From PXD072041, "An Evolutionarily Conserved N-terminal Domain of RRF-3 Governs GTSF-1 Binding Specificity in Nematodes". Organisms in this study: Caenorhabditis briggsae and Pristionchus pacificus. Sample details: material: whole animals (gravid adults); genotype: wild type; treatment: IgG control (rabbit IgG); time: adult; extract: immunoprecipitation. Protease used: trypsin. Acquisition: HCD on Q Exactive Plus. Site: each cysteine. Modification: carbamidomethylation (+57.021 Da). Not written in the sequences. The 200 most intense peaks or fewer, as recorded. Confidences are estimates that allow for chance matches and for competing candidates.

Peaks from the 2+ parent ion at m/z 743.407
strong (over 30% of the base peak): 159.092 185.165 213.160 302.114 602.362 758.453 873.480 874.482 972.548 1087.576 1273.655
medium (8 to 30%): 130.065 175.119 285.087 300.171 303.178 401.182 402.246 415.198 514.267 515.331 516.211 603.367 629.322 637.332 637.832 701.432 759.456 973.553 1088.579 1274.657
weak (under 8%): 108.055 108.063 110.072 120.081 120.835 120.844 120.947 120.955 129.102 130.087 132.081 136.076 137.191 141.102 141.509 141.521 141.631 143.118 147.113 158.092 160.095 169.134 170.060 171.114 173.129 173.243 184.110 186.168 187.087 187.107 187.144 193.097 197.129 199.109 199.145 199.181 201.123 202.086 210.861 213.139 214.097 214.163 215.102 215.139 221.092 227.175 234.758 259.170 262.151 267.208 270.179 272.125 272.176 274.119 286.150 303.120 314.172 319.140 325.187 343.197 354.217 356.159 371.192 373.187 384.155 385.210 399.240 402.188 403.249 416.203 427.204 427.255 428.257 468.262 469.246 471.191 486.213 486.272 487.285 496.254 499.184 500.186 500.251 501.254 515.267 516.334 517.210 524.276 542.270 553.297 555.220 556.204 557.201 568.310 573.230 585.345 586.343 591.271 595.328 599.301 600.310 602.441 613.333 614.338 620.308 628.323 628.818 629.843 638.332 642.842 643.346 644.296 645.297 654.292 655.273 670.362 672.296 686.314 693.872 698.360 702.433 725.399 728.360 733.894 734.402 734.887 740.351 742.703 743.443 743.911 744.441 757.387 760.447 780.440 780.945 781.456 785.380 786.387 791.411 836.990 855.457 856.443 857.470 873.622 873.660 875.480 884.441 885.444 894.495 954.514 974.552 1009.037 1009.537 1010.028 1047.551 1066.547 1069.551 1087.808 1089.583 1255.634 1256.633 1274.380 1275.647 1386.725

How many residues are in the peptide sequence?
13 amino acid residues.

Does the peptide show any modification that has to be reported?
No.

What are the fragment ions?
175.119 y1+, 303.178 y2+, 402.246 y3+, 515.331 y4+, 602.362 y5+, 701.432 y6+, 758.453 y7+, 873.480 y8+, 972.548 y9+, 1087.576 y10+, 1273.655 y11+, 637.332 y11++, 693.872 y12++, 213.160 b2+, 399.240 b3+, 514.267 b4+, 613.333 b5+, 728.360 b6+, 785.380 b7+, 158.092 y1-NH3+, 286.150 y2-NH3+, 1255.634 y11-H2O+, 1256.633 y11-NH3+, 628.323 y11-H2O++, 628.818 y11-NH3++, 496.254 b4-H2O+, 595.328 b5-H2O+, 185.165 a2+, 486.272 a4+, 585.345 a5+, 757.387 a7+, 734.402 p-H2O++, 734.887 p-NH3++, 173.129 internal SL-CO, 187.107 internal VS, 201.123 internal SL, 215.102 internal DV, 272.125 internal VDG, 272.176 internal LW-CO, 274.119 internal WD-CO, 300.171 internal LW, 302.114 internal WD, 371.192 internal VDGV, 401.182 internal WDV, 415.198 internal LWD, 516.211 internal WDVD, 159.092 immonium W, 160.095 immonium W isotope, 186.168 a2+ isotope, 214.163 b2+ isotope, 303.120 internal WD isotope, 402.188 internal WDV isotope, 403.249 y3+ isotope, 416.203 internal LWD isotope, 515.267 b4+ isotope, 516.334 y4+ isotope, 517.210 internal WDVD isotope, 586.343 a5+ isotope, 603.367 y5+ isotope, 614.338 b5+ isotope, 629.322 y11-NH3++ isotope, 637.832 y11++ isotope, 638.332 y11++ 2nd isotope, 702.433 y6+ isotope, 759.456 y7+ isotope, 786.387 b7+ isotope, 874.482 y8+ isotope, 875.480 y8+ 2nd isotope, 973.553 y9+ isotope, 974.552 y9+ 2nd isotope, 1088.579 y10+ isotope, 1089.583 y10+ 2nd isotope, 1274.657 y11+ isotope

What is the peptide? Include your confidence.
VLWDVDGVSLVQR
Match probability: 0.99
Could also be: none

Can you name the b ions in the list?
b2, b3, b4, b5, b6 and b7.